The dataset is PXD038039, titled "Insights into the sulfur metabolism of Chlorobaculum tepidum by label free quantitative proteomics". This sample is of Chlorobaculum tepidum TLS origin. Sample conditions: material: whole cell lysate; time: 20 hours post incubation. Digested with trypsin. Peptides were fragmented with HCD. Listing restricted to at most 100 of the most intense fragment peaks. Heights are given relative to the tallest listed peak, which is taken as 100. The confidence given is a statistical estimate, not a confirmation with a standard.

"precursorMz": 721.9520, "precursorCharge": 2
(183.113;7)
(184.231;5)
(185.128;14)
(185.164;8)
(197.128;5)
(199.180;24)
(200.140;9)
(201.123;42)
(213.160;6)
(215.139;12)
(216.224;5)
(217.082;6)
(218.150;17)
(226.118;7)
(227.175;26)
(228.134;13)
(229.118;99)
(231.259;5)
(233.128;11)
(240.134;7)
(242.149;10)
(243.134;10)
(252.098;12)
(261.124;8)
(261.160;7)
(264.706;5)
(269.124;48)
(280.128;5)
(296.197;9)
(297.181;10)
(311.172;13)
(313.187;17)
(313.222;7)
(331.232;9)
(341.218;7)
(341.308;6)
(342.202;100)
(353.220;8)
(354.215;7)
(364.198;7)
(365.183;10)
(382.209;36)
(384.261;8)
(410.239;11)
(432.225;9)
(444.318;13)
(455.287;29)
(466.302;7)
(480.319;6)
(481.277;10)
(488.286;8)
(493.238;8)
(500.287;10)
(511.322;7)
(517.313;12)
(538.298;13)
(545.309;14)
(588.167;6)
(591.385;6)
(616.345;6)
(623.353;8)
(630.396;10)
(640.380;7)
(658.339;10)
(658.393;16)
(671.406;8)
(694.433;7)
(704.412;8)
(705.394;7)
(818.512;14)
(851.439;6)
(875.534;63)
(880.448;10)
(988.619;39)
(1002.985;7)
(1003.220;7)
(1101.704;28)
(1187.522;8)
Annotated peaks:
| m/z | ion |
|---|---|
| 185.128 | LA internal |
| 199.180 | LI-28 internal |
| 200.140 | y2-18 |
| 201.123 | a2 |
| 218.150 | y2 |
| 227.175 | LI internal |
| 228.134 | LGG internal |
| 229.118 | b2 |
| 261.160 | LF internal |
| 313.222 | y3-18 |
| 331.232 | y3 |
| 341.218 | LLGG internal |
| 342.202 | b3 |
| 444.318 | y4 |
| 455.287 | b4 |
| 591.385 | y5 |
| 818.512 | y8 |
| 875.534 | y9 |
| 988.619 | y10 |
| 1101.704 | y11 |
Shortlist:
- DLILLGGGLFLLAK | 99%
Chemical formula: C70H119N15O17 | Explained intensity: 50% | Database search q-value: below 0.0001 | Protein match: Membrane protein, putative (CT1887, Q8KBA2) | Protein's organism: Chlorobaculum tepidum | Precursor neutral mass: 1441.889 Da | Residues whose order the peaks leave open: D1-L2, G7-L9, A13-K14